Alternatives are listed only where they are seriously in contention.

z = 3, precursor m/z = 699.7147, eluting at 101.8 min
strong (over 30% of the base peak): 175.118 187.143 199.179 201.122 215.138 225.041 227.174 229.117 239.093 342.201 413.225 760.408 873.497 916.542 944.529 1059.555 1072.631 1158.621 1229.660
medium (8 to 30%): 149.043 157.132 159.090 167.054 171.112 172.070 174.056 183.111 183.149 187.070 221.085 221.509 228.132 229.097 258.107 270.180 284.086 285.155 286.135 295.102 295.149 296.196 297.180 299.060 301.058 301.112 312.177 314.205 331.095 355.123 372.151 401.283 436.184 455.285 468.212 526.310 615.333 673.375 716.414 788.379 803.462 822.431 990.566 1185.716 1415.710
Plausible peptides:
* IDILLNGEAVDALSFITHR, probability 99%
PTMs: none; Molecular formula: C94H153N25O29; Explained intensity: 64%; Bond coverage: 14 of 18; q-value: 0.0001; Protein: Elongation factor 4 (lepA, A0A0K2GGF0); Protein positions: 485-503
Fragment assignments: y1 = 175.12, y2 = 312.18, y3 = 413.23, y4 = 526.31, y5 = 673.38, y6 = 760.41, y7 = 873.50, y8 = 944.53, y9 = 1059.56, y10 = 1158.62, y11 = 1229.66, y11^2+ = 615.33, b2 = 229.12, b3 = 342.20, b4 = 455.29, y2-17 = 295.15, a2 = 201.12, a3 = 314.21, internal AV = 171.11, internal NG = 172.07, internal GE = 187.07, internal IL-28 = 199.18, internal IL = 227.17, internal LN = 228.13, internal GEA = 258.11, internal LNG = 285.16, internal NGE = 301.11, internal NGEA = 372.15
Likely co-fragmented peptide: TIIGVLSISDLLR, charge 2, m/z 700.43; its peaks: b2 = 215.14, y3 = 401.28, y7 = 803.46, y8 = 916.54, y10 = 1072.63, y11 = 1185.72

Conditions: The sample material stems from Nitrospira moscoviensis. Sample details: run type: fraction series; strain: M-1; genome: NZ_CP011801.1; material: cells; medium: NOB mineral salts medium with nitrite; setting: membrane bioreactor, steady state; extract: soluble protein fraction, high pH reversed-phase fractionated; fraction: high pH fraction 7. Proteins were subjected to digestion with trypsin. Instrument | Q Exactive.